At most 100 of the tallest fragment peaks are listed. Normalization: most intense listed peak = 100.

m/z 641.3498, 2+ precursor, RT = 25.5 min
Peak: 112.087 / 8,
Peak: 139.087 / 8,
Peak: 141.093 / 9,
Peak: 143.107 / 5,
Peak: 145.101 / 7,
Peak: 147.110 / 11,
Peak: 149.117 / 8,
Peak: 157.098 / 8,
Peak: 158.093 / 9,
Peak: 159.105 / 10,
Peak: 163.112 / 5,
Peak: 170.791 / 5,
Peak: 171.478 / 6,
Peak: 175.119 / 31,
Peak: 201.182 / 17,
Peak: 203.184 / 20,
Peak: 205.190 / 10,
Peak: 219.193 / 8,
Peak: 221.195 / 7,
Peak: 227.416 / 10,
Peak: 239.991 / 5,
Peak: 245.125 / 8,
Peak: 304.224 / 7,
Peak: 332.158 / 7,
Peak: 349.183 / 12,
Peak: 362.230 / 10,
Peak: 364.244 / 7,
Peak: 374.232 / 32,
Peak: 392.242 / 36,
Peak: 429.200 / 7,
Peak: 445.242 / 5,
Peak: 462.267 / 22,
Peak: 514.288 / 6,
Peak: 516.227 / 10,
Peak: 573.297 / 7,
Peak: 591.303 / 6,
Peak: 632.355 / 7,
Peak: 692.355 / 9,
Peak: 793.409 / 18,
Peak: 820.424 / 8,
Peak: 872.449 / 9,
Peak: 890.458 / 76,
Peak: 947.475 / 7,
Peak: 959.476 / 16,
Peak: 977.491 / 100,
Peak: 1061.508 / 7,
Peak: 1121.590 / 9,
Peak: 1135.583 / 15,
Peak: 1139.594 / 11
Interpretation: (itraq8)-SPTTELSSR
Assignment confidence: very high
PTMs: an iTRAQ 8-plex tag on the N-terminus
Calculated mass: 1280.6879 Da
Cleavages seen: 7 of 8
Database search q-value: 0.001
Precursor neutral mass: 1280.685 Da
Order taken from the database: none
Fragment ions: 112.087 is immonium R-NH3; 158.093 is y(1)-NH3; 175.119 is y(1); 245.125 is y(2)-NH3; 332.158 is y(3)-NH3; 349.183 is y(3); 364.244 is a(1); 392.242 is b(1); 429.200 is int PTTE; 445.242 is y(4)-NH3; 462.267 is y(4); 573.297 is y(5)-H2O; 591.303 is y(5); 632.355 is precursor-H2O²⁺; 692.355 is y(6); 793.409 is y(7); 820.424 is b(5); 872.449 is y(8)-H2O; 890.458 is y(8)

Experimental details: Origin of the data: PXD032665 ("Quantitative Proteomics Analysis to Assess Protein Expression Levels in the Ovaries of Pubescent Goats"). The sample material stems from Capra hircus. Recorded for this sample: strain: Anhui white goat; material: ovary; itraq mix: prepubertal and pubertal ovaries. Protein digestion was performed with trypsin. The mass spectrometer was Q Exactive HF.